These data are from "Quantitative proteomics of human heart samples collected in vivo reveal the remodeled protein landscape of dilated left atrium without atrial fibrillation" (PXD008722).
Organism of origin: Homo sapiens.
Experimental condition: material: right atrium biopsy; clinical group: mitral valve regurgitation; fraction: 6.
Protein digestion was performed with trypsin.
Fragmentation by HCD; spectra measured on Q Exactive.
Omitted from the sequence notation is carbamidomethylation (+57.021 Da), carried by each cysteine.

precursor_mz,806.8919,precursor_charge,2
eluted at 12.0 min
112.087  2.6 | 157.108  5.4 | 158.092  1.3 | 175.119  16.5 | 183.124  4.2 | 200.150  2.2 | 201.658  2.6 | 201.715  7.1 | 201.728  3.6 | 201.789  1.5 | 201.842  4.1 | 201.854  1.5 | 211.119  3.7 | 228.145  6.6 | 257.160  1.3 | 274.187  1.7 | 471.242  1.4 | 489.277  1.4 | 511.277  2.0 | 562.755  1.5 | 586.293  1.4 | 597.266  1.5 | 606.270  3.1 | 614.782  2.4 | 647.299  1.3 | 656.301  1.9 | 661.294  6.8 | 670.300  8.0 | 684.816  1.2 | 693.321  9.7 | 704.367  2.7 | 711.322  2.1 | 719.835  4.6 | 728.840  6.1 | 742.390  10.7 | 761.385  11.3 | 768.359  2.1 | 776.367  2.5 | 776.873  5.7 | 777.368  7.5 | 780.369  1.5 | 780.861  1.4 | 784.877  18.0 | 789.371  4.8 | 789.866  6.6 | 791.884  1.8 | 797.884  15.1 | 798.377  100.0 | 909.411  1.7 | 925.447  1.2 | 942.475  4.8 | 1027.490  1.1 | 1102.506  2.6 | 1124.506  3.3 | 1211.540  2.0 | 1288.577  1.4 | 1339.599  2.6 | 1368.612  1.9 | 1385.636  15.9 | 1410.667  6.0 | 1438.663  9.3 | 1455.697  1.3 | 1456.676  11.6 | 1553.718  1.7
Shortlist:
  RAPWCHTTNSQVR, probability 0.99
Modifications: only the fixed ones
Intensity explained: 71%
Explained peaks: 175.119 [y1], 274.187 [y2], 489.277 [y4], 704.367 [y6], 942.475 [y8], 1102.506 [y9], 1288.577 [y10], 1385.636 [y11], 693.321 [y11++], 1456.676 [y12], 728.840 [y12++], 228.145 [b2], 511.277 [b4], 909.411 [b7], 1124.506 [b9], 562.755 [b9++], 1211.540 [b10], 606.270 [b10++], 1339.599 [b11], 670.300 [b11++], 1438.663 [b12], 719.835 [b12++], 157.108 [y1-H2O], 158.092 [y1-NH3], 257.160 [y2-NH3], 586.293 [y5-NH3], 925.447 [y8-NH3], 1368.612 [y11-NH3], 211.119 [b2-NH3], 597.266 [b10-H2O++], 661.294 [b11-H2O++], 711.322 [b12-NH3++], 200.150 [a2], 1410.667 [a12], 797.884 [prec-H2O++], 798.377 [prec-NH3++], 112.087 [imm R-NH3]